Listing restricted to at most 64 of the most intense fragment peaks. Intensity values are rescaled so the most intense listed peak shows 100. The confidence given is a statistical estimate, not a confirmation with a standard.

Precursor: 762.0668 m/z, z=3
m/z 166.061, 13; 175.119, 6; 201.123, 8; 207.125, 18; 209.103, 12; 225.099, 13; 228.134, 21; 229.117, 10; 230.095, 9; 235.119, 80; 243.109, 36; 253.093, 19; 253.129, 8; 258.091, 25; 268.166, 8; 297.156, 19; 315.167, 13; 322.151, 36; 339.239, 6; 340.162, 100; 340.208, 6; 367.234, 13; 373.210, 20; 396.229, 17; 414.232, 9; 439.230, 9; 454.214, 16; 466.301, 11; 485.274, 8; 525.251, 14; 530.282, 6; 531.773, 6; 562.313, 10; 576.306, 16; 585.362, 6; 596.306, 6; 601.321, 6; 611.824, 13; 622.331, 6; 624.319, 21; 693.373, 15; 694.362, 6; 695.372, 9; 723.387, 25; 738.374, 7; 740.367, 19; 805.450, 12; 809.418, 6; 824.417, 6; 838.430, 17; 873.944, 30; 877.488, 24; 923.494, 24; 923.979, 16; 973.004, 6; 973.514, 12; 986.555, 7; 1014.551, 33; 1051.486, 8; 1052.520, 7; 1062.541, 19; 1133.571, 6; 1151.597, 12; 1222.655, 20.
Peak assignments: y2 (243.109) | y3 (340.162) | y4 (439.230) | y8 (805.450) | y10 (1062.541) | y10++ (531.773) | y11 (1133.571) | b2 (228.134) | b3 (315.167) | b4 (414.232) | b5 (485.274) | b6 (622.331) | b7 (693.373) | b9 (877.488) | b10 (1014.551) | b11 (1151.597) | b11++ (576.306) | b12 (1222.655) | b12++ (611.824) | b14++ (740.367) | b16++ (838.430) | b17++ (873.944) | b18++ (923.494) | b19++ (973.004) | y2-H2O (225.099) | y3-H2O (322.151) | b3-H2O (297.156) | b4-H2O (396.229) | a10 (986.555) | int. PH-CO (207.125) | int. AH (209.103) | int. PC(cam)-CO (230.095) | int. PH (235.119) | int. PC(cam) (258.091) | int. PVA (268.166) | int. PVAV (367.234) | int. PC(cam)PV (454.214) | int. PVAVV (466.301) | int. PC(cam)PVA (525.251) | int. PC(cam)PVAV (624.319) | b19++ 13C (973.514)
Possible identities:
1. (cam)-IGSVAHAALHHAPC(cam)PVAVVPHS (confidence 75%)

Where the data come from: The material is from Streptomyces peucetius subsp. caesius. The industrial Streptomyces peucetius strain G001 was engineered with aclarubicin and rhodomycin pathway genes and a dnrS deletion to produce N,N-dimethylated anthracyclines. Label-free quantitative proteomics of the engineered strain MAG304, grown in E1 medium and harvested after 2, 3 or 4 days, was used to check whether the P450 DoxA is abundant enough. The protein sample was treated with trypsin for digestion. Mass spectrometer Q Exactive HF, fragmentation HCD.